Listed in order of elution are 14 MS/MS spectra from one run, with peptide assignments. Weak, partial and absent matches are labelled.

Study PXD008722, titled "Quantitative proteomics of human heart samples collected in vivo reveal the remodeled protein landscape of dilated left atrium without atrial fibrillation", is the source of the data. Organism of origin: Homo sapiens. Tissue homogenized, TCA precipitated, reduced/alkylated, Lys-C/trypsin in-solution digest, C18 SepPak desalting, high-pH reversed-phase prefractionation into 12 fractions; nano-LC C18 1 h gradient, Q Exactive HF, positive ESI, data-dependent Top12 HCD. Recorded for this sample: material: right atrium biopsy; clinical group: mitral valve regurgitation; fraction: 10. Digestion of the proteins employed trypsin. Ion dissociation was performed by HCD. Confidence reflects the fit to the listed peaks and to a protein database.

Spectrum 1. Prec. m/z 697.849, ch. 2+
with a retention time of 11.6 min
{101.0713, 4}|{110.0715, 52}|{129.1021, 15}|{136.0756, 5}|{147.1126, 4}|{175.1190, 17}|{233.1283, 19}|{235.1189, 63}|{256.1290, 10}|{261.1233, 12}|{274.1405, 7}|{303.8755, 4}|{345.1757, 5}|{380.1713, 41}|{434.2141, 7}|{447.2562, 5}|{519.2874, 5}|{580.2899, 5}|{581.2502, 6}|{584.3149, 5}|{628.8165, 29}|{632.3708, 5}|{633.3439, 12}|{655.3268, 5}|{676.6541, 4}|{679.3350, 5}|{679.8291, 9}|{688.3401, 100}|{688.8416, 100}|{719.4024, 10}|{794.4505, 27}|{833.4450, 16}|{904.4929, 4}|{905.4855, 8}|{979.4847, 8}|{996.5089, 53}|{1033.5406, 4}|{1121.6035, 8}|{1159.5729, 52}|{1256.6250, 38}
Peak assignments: 175.1190 (y1+) | 519.2874 (y4+) | 632.3708 (y5+) | 719.4024 (y6+) | 833.4450 (y7+) | 996.5089 (y8+) | 1159.5729 (y9+) | 580.2899 (y9++) | 1256.6250 (y10+) | 628.8165 (y10++) | 235.1189 (b2+) | 979.4847 (y8-NH3+) | 380.1713 (b3-H2O+) | 688.3401 (p-H2O++) | 233.1283 (internal-PY-CO) | 261.1233 (internal-PY) | 345.1757 (internal-SKE) | 110.0715 (imm H) | 136.0756 (imm Y) | 688.8416 (p-H2O++ M+1)
Ranked matches:
1) HPYYNSISKER picked at isotope +1 [secure]
Theoretical neutral mass: 1392.6786 Da
Protein match: Phosphoglycerate mutase 2 (PGAM2, P15259)

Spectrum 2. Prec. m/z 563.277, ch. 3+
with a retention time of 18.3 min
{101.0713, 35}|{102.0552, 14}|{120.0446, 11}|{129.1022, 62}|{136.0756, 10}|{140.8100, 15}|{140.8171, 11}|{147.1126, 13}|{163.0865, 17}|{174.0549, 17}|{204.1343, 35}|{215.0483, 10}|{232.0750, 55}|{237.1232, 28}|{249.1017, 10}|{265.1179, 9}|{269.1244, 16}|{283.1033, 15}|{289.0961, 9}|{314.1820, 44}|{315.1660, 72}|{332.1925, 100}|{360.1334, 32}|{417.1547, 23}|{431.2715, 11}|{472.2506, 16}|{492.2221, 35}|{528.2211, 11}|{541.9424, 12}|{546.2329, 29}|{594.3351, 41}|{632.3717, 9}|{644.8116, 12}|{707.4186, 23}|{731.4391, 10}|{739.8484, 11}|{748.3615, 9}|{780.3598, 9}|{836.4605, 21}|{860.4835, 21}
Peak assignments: 147.1126 (y1+) | 431.2715 (y3+) | 594.3351 (y4+) | 707.4186 (y5+) | 836.4605 (y6+) | 780.3598 (y11++) | 129.1022 (y1-H2O+) | 748.3615 (y11-CH4SO++) | 541.9424 (p-CH4SO+++) | 101.0713 (imm Q) | 102.0552 (imm E) | 136.0756 (imm Y)
Ranked matches:
1) KW[+3.9949]QEEM[+15.9949]ELYRQK [outside chance]

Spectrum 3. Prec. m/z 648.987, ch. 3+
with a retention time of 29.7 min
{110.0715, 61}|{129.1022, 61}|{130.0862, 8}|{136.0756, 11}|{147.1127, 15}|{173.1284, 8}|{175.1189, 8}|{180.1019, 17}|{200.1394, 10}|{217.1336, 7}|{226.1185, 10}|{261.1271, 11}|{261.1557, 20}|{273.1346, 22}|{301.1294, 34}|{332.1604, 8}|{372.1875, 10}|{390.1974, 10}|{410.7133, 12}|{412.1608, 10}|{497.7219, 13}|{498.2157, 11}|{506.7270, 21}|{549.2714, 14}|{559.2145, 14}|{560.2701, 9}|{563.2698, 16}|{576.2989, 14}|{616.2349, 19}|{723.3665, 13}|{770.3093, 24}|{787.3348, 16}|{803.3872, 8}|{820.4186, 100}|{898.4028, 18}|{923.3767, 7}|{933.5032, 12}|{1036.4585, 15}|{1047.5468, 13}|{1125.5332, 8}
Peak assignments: 147.1127 (y1+) | 261.1557 (y2+) | 390.1974 (y3+) | 576.2989 (y5+) | 723.3665 (y6+) | 820.4186 (y7+) | 410.7133 (y7++) | 933.5032 (y8+) | 1047.5468 (y9+) | 301.1294 (b2+) | 559.2145 (b4+) | 616.2349 (b5+) | 770.3093 (b7+) | 898.4028 (b8+) | 506.7270 (b9++) | 1125.5332 (b10+) | 563.2698 (b10++) | 129.1022 (y1-H2O+) | 130.0862 (y1-NH3+) | 372.1875 (y3-H2O+) | 803.3872 (y7-NH3+) | 412.1608 (b3-H2O+) | 497.7219 (b9-H2O++) | 498.2157 (b9-NH3++) | 273.1346 (a2+) | 332.1604 (internal-PFS) | 560.2701 (internal-PFSVE) | 110.0715 (imm H) | 136.0756 (imm Y)
Ranked matches:
1) HYEEGPGKNLPFSVENK [secure]
Theoretical neutral mass: 1943.9377 Da
Protein match: Cytochrome c oxidase subunit 7C, mitochondrial (COX7C, P15954)
Specificity: one end was not made by the enzyme

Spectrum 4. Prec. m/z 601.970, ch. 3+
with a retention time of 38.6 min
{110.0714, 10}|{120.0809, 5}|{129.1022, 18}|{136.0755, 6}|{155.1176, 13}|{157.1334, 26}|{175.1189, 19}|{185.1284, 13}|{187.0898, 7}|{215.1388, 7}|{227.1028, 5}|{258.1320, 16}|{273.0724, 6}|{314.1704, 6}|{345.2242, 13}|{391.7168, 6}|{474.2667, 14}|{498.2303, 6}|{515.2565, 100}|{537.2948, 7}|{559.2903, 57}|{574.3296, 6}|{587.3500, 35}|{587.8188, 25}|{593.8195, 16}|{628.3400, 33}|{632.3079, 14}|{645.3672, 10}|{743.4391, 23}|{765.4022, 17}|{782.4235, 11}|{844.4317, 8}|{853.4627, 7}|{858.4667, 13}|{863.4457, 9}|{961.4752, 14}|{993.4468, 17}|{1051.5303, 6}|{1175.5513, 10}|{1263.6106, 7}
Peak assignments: 175.1189 (y1+) | 765.4022 (y5+) | 1051.5303 (y8+) | 1263.6106 (y10+) | 632.3079 (y10++) | 185.1284 (b2+) | 314.1704 (b3+) | 157.1334 (a2+) | 136.0755 (imm Y)
Ranked matches:
1) AIEINPDSAQPYKW[+15.9949]R [outside chance]

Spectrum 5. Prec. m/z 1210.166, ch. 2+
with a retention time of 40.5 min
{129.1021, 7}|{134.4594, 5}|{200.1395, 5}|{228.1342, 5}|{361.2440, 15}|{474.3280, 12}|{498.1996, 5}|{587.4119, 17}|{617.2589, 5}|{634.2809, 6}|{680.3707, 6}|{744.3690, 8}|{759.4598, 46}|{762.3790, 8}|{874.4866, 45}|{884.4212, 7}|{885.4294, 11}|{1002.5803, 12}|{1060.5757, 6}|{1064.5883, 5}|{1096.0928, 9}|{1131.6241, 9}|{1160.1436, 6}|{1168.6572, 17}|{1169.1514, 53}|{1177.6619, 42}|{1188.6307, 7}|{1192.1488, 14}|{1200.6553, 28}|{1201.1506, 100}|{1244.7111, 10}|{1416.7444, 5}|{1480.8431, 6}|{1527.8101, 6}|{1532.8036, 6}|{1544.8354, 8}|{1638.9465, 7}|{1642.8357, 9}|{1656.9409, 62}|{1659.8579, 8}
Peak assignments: 361.2440 (y3+) | 474.3280 (y4+) | 587.4119 (y5+) | 759.4598 (y7+) | 874.4866 (y8+) | 1002.5803 (y9+) | 1131.6241 (y10+) | 1244.7111 (y11+) | 1656.9409 (y15+) | 1060.5757 (y19++) | 1096.0928 (y20++) | 228.1342 (b2+) | 634.2809 (b6+) | 762.3790 (b7+) | 1416.7444 (b13+) | 1544.8354 (b14+) | 1659.8579 (b15+) | 129.1021 (y1-H2O+) | 617.2589 (b6-NH3+) | 744.3690 (b7-H2O+) | 1480.8431 (b14-CH4SO+) | 1527.8101 (b14-NH3+) | 1642.8357 (b15-NH3+) | 200.1395 (a2+) | 1177.6619 (p-CH4SO++) | 1200.6553 (p-H2O++) | 1201.1506 (p-NH3++)
Ranked matches:
1) QVASM[+15.9949]TKPTTIIEKN[+0.9840]GDILTLK picked at isotope +1 [probable]
Theoretical neutral mass: 2417.3087 Da
Protein match: Fatty acid-binding protein, heart (FABP3, P05413)

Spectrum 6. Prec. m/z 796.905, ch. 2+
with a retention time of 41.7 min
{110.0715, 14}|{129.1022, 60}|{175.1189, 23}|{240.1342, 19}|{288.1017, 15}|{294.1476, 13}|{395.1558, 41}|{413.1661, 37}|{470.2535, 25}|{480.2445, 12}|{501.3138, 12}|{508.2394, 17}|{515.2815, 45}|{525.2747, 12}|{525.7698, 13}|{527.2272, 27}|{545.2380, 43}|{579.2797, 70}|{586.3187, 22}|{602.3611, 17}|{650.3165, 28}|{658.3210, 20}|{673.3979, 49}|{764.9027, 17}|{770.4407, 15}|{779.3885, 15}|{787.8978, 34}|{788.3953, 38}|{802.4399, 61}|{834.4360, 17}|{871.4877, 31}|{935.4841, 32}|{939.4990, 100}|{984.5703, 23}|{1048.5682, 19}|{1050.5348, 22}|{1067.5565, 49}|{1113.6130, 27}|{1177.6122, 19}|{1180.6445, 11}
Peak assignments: 294.1476 (y2+) | 579.2797 (y5+) | 650.3165 (y6+) | 834.4360 (y8+) | 935.4841 (y9+) | 1048.5682 (y10+) | 1177.6122 (y11+) | 288.1017 (b2+) | 545.2380 (b4+) | 658.3210 (b5+) | 129.1022 (y1-H2O+) | 515.2815 (y5-CH4SO+) | 586.3187 (y6-CH4SO+) | 770.4407 (y8-CH4SO+) | 871.4877 (y9-CH4SO+) | 984.5703 (y10-CH4SO+) | 1113.6130 (y11-CH4SO+) | 527.2272 (b4-H2O+) | 764.9027 (p-CH4SO++) | 787.8978 (p-H2O++) | 788.3953 (p-NH3++)
Ranked matches:
1) [+27.9949]-MQKEITALAPSTM[+15.9949]K [probable]
Theoretical neutral mass: 1591.7950 Da

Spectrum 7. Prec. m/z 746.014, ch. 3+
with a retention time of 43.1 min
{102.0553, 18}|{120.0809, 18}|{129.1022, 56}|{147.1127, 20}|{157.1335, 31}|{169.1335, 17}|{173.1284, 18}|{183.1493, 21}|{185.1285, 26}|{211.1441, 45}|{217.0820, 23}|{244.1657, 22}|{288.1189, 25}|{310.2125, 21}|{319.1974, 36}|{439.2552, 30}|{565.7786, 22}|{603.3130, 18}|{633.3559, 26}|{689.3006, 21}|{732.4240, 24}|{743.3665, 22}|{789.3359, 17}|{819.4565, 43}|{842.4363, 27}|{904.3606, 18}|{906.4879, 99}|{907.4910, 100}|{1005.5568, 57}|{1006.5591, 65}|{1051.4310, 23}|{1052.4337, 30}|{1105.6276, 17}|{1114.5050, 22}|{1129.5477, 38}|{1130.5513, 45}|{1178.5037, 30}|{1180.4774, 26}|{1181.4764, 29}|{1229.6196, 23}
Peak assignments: 147.1127 (y1+) | 244.1657 (y2+) | 603.3130 (y5+) | 1178.5037 (y10+) | 185.1285 (b2+) | 129.1022 (y1-H2O+) | 1114.5050 (y10-CH4SO+) | 157.1335 (a2+) | 102.0553 (imm E) | 120.0809 (imm F)
Ranked matches:
1) LASIDEKNWPSDEM[+15.9949]PDFPK picked at isotope +1 [favoured]

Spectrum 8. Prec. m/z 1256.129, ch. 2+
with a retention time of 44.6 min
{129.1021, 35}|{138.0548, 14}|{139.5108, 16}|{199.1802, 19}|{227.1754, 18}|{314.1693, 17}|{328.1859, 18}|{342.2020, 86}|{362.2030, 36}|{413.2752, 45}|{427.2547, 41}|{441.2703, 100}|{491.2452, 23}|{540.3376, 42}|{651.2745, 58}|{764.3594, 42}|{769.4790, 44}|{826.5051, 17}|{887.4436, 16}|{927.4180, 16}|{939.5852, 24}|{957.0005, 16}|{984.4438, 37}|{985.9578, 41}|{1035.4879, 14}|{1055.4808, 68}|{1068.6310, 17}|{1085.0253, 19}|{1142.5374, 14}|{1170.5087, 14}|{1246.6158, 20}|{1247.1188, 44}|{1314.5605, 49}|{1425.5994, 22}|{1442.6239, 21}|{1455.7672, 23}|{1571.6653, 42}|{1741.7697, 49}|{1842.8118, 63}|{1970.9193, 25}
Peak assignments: 362.2030 (y3+) | 491.2452 (y4+) | 651.2745 (y5+) | 764.3594 (y6+) | 927.4180 (y7+) | 984.4438 (y8+) | 1055.4808 (y9+) | 1170.5087 (y10+) | 1314.5605 (y12+) | 1442.6239 (y13+) | 1571.6653 (y14+) | 1741.7697 (y16+) | 1842.8118 (y17+) | 1970.9193 (y18+) | 985.9578 (y18++) | 1035.4879 (y19++) | 1085.0253 (y20++) | 1142.5374 (y21++) | 227.1754 (b2+) | 342.2020 (b3+) | 441.2703 (b4+) | 540.3376 (b5+) | 769.4790 (b7+) | 826.5051 (b8+) | 939.5852 (b9+) | 1068.6310 (b10+) | 1455.7672 (b14+) | 129.1021 (y1-H2O+) | 1425.5994 (y13-NH3+) | 199.1802 (a2+) | 413.2752 (a4+) | 1246.6158 (p-H2O++) | 1247.1188 (p-NH3++) | 314.1693 (internal-DVV) | 328.1859 (internal-IDV) | 427.2547 (internal-IDVV)
Ranked matches:
1) IIDVVKTGIEQGSDAGYLC[+57.0215]ESQK picked at isotope +1 [secure]
Theoretical neutral mass: 2509.2370 Da
Protein match: Trifunctional enzyme subunit alpha, mitochondrial (HADHA, P40939)

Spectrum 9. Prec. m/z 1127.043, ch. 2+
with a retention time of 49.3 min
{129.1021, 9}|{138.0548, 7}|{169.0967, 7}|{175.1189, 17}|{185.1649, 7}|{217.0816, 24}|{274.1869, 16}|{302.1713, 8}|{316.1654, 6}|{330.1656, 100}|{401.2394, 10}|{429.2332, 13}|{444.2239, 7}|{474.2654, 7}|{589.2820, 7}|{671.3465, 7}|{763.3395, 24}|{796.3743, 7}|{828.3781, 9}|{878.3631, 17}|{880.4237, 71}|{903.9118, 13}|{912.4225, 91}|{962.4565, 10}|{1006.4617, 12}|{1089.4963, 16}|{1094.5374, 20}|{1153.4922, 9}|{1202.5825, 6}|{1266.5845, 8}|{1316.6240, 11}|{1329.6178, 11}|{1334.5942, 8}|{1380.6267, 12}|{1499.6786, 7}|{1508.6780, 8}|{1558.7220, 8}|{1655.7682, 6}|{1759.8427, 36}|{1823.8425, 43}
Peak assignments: 175.1189 (y1+) | 274.1869 (y2+) | 474.2654 (y4+) | 763.3395 (y6+) | 878.3631 (y7+) | 1006.4617 (y8+) | 1153.4922 (y9+) | 1266.5845 (y10+) | 1380.6267 (y11+) | 1508.6780 (y12+) | 828.3781 (y13++) | 1823.8425 (y15+) | 912.4225 (y15++) | 217.0816 (b2+) | 330.1656 (b3+) | 429.2332 (b4+) | 1089.4963 (y9-CH4SO+) | 1202.5825 (y10-CH4SO+) | 1316.6240 (y11-CH4SO+) | 796.3743 (y13-CH4SO++) | 1759.8427 (y15-CH4SO+) | 880.4237 (y15-CH4SO++) | 903.9118 (y15-NH3++) | 302.1713 (a3+) | 401.2394 (a4+) | 1094.5374 (p-CH4SO++) | 169.0967 (internal-PA) | 316.1654 (internal-PAF) | 444.2239 (internal-PAFQ) | 671.3465 (internal-PAFQNL)
Ranked matches:
1) TDLVPAFQNLM[+15.9949]KDC[+57.0215]EAEVR picked at isotope +1 [secure]
Theoretical neutral mass: 2251.0613 Da
Protein match: Serine/threonine-protein phosphatase 2A 65 kDa regulatory subunit A alpha isoform (PPP2R1A, P30153)

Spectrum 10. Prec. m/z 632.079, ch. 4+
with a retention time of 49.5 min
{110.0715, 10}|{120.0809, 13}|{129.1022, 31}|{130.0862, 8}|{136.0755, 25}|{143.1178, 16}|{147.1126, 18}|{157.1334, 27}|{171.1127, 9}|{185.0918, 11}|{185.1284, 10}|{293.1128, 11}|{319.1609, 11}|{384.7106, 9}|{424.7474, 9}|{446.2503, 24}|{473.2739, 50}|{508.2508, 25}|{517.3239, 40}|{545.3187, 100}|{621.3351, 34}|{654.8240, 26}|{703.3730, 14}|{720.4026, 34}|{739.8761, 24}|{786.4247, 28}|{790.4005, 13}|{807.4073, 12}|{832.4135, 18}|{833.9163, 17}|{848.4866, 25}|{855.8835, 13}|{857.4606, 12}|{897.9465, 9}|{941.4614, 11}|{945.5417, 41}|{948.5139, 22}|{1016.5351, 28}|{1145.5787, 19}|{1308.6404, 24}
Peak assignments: 147.1126 (y1+) | 319.1609 (y3+) | 703.3730 (y6+) | 832.4135 (y7+) | 1016.5351 (y9+) | 1145.5787 (y10+) | 1308.6404 (y11+) | 654.8240 (y11++) | 739.8761 (y13++) | 790.4005 (y14++) | 833.9163 (y15++) | 897.9465 (y17++) | 941.4614 (y18++) | 446.2503 (b4+) | 545.3187 (b5+) | 786.4247 (b8+) | 857.4606 (b9+) | 129.1022 (y1-H2O+) | 130.0862 (y1-NH3+) | 384.7106 (b8-H2O++) | 517.3239 (a5+) | 143.1178 (internal-AV-CO) | 157.1334 (internal-AL-CO) | 171.1127 (internal-AV) | 185.0918 (internal-PS) | 185.1284 (internal-AL) | 293.1128 (internal-YE) | 120.0809 (imm F) | 136.0755 (imm Y)
Ranked matches:
1) FRAAVPSGASTGIYEALELRDGDK picked at isotope +2 [secure]
Theoretical neutral mass: 2522.2765 Da

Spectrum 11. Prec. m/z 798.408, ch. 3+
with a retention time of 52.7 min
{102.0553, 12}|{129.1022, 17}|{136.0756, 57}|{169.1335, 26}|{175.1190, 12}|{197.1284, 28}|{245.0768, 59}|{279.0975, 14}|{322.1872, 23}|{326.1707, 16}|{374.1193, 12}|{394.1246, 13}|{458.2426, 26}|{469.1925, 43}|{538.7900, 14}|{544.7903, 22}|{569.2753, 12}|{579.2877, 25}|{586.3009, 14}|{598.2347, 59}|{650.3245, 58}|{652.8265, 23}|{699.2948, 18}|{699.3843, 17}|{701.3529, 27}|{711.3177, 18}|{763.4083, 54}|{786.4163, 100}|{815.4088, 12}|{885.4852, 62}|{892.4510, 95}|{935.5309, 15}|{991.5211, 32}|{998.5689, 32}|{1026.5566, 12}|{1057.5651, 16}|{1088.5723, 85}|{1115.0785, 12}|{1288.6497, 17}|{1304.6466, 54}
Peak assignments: 175.1190 (y1+) | 322.1872 (y2+) | 579.2877 (y4+) | 650.3245 (y5+) | 763.4083 (y6+) | 892.4510 (y7+) | 991.5211 (y8+) | 1088.5723 (y9+) | 544.7903 (y9++) | 1288.6497 (y11+) | 935.5309 (y16++) | 1057.5651 (y18++) | 1115.0785 (y19++) | 279.0975 (b2+) | 394.1246 (b3+) | 1304.6466 (b11+) | 652.8265 (b11++) | 701.3529 (b12++) | 815.4088 (b14++) | 169.1335 (internal-PV-CO) | 197.1284 (internal-PV) | 245.0768 (internal-DE) | 326.1707 (internal-EPV) | 102.0553 (imm E) | 136.0756 (imm Y)
Ranked matches:
1) YDDEVKRVVAEPVELAQEFR picked at isotope +1 [secure]
Theoretical neutral mass: 2391.2070 Da
Protein match: NADH dehydrogenase [ubiquinone] iron-sulfur protein 3, mitochondrial (NDUFS3, O75489)

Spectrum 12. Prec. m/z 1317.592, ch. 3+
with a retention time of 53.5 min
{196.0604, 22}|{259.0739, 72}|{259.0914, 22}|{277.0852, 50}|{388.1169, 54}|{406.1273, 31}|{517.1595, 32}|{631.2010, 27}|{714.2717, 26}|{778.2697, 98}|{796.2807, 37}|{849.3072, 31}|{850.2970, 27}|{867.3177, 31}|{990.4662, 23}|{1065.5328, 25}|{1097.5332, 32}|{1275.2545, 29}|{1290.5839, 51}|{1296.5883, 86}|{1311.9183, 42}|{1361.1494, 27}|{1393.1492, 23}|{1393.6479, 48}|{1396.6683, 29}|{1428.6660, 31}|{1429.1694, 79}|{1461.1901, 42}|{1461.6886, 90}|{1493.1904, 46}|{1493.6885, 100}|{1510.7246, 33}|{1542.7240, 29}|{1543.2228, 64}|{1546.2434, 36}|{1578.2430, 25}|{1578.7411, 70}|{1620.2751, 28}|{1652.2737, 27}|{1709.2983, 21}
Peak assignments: 990.4662 (y16++) | 1097.5332 (y18++) | 1393.1492 (y23++) | 1428.6660 (y24++) | 1493.1904 (y25++) | 1542.7240 (y26++) | 1578.2430 (y27++) | 277.0852 (b2+) | 406.1273 (b3+) | 796.2807 (b6+) | 867.3177 (b7+) | 259.0739 (b2-H2O+) | 388.1169 (b3-H2O+) | 517.1595 (b4-H2O+) | 631.2010 (b5-H2O+) | 778.2697 (b6-H2O+) | 849.3072 (b7-H2O+) | 850.2970 (b7-NH3+) | 1311.9183 (p-NH3+++) | 259.0914 (internal-EE) | 1393.6479 (y23++ M+1) | 1429.1694 (y24++ M+1) | 1493.6885 (y25++ M+1) | 1543.2228 (y26++ M+1) | 1578.7411 (y27++ M+1)
Ranked matches:
1) EM[+15.9949]EENFAVEAANYQDTIGRLQDEIQNM[+31.9898]KEEMAR [outside chance]
2) EM[+15.9949]EENFAVEAANYQDTIGRLQDEIQNMKEEM[+31.9898]AR [outside chance]
The doubt is over which residue is modified.

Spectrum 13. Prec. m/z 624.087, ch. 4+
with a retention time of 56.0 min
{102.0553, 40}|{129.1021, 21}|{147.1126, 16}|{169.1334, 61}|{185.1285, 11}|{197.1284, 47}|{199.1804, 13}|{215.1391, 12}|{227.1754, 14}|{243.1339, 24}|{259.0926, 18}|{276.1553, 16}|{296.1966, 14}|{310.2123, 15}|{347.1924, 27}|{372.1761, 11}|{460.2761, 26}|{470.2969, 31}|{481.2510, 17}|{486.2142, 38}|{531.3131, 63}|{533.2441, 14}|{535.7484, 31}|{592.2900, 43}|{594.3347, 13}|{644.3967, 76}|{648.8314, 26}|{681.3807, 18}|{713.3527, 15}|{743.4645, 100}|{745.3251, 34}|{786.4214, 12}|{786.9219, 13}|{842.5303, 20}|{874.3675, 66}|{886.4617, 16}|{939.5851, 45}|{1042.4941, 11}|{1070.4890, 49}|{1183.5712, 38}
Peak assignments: 147.1126 (y1+) | 276.1553 (y2+) | 347.1924 (y3+) | 460.2761 (y4+) | 531.3131 (y5+) | 644.3967 (y6+) | 743.4645 (y7+) | 842.5303 (y8+) | 939.5851 (y9+) | 470.2969 (y9++) | 533.2441 (b4+) | 745.3251 (b6+) | 874.3675 (b7+) | 486.2142 (b8++) | 1070.4890 (b9+) | 535.7484 (b9++) | 1183.5712 (b10+) | 592.2900 (b10++) | 648.8314 (b11++) | 713.3527 (b12++) | 129.1021 (y1-H2O+) | 1042.4941 (a9+) | 169.1334 (internal-PV-CO) | 185.1285 (internal-LA) | 197.1284 (internal-PV) | 199.1804 (internal-LL-CO) | 215.1391 (internal-LE-CO) | 227.1754 (internal-LL) | 243.1339 (internal-LE) | 259.0926 (internal-EE) | 296.1966 (internal-PVV) | 310.2123 (internal-PVL) | 372.1761 (internal-LEE) | 681.3807 (internal-PVLLEE) | 102.0553 (imm E)
Ranked matches:
1) AW[+3.9949]RDPDEPVLLEEPVVLALAEK [probable]
Theoretical neutral mass: 2492.3163 Da
Protein match: Aldo-keto reductase family 1 member A1 (AKR1A1, P14550)

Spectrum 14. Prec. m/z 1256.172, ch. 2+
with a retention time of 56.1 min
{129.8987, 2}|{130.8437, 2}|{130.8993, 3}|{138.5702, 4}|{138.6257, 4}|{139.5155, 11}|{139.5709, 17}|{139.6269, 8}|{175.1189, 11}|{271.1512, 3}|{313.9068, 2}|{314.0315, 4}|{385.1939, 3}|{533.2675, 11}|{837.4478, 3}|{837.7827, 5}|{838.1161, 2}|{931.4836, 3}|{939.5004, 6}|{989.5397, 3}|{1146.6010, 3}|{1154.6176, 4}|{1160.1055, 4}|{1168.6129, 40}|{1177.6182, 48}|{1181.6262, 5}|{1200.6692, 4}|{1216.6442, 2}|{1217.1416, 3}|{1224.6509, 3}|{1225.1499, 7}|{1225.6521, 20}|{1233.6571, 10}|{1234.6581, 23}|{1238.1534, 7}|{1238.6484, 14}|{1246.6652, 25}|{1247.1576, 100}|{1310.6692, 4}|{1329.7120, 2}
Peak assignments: 175.1189 (y1+) | 533.2675 (y4+) | 931.4836 (y8+) | 1200.6692 (y10+) | 1329.7120 (y11+) | 1177.6182 (y20++) | 271.1512 (b2+) | 385.1939 (b3+) | 939.5004 (b8+) | 1181.6262 (b10+) | 1310.6692 (b11+) | 989.5397 (b17++) | 1168.6129 (b20++) | 1160.1055 (b20-NH3++) | 1246.6652 (p-H2O++) | 1247.1576 (p-NH3++)
Ranked matches:
1) RNNLLQAELEELRAVVEQTER picked at isotope +1 [probable]
Theoretical neutral mass: 2509.3249 Da